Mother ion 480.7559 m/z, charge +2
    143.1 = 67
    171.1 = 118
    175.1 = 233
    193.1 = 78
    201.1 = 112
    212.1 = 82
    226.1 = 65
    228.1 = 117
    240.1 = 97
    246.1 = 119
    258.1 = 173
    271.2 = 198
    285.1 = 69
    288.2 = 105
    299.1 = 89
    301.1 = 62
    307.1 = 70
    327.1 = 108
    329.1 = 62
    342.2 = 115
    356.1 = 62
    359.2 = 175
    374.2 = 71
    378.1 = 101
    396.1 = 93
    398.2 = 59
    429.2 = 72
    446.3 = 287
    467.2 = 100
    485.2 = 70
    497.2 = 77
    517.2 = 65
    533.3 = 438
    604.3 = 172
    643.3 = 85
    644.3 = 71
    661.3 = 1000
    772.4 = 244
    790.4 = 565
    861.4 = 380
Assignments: y(1) at 175.1, y(2) at 288.2, y(3) at 359.2, y(4) at 446.3, y(5) at 533.3, y(6) at 604.3, y(7) at 661.3, y(8) at 790.4, y(8)++ at 396.1, y(9) at 861.4, b(2) at 171.1, y(2)-NH3 at 271.2, y(3)-NH3 at 342.2, y(4)-NH3 at 429.2, y(7)-H2O at 643.3, y(8)-H2O at 772.4, b(6)-H2O at 497.2, a(2) at 143.1, a(4) at 329.1
ID: VAEGASSALR
Posterior probability: 0.99
Modified residues: none
Cleavages seen: 9 of 9
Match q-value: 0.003
Species: Sparus aurata
Neutral mass: 959.497 Da

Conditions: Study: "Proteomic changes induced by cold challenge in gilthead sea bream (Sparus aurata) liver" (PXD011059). Sample: Sparus aurata. Liver lysed in urea/thiourea/CHAPS buffer with TissueLyser; filter-aided sample preparation (reduction, alkylation, trypsin); nanoLC (NanoAcquity) coupled to Q-TOF Ultima MS/MS; Sequest-HT in Proteome Discoverer; label-free quantification. Recorded for this sample: material: liver (pool of three fish); time: t2 (end of 4-week cold maintenance at 11 °C); medium: experimental feed formulation; setting: recirculating aquaculture system tanks; extract: urea/thiourea/CHAPS protein extract, filter-aided tryptic digest. For digestion, trypsin was used. Mass spectrometer used: Q-Tof Ultima. Fragment m/z values are accurate only to about 0.5.